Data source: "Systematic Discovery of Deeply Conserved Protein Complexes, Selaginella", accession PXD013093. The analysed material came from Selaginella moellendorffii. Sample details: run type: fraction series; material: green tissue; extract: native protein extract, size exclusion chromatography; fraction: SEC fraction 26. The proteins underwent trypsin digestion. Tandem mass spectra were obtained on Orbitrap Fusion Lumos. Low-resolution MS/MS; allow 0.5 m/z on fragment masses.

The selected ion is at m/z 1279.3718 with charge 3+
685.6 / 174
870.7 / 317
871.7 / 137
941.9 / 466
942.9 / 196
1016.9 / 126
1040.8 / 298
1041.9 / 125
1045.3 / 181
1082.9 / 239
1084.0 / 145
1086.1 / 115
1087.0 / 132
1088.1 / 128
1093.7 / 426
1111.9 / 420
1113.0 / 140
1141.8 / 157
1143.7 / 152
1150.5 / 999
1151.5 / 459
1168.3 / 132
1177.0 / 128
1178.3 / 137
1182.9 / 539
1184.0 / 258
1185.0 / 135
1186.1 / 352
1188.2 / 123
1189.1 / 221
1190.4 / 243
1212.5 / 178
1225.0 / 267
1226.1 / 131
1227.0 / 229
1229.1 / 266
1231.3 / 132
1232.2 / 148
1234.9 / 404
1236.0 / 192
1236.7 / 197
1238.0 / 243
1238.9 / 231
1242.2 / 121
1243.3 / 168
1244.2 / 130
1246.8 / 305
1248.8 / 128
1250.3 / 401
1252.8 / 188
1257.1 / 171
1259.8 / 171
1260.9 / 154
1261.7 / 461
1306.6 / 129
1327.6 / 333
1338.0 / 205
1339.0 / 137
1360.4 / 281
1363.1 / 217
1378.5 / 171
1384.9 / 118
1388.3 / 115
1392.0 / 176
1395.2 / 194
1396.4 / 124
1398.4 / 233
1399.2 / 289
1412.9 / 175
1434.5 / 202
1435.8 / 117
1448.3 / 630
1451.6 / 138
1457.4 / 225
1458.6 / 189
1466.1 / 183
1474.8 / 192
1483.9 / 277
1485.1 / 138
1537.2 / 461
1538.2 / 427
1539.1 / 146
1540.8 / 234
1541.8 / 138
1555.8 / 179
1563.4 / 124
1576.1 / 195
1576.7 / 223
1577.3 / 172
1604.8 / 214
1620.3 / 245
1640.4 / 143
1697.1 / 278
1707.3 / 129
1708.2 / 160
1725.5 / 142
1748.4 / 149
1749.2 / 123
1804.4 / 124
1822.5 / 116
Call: not identified
Precursor neutral mass: 3835.094 Da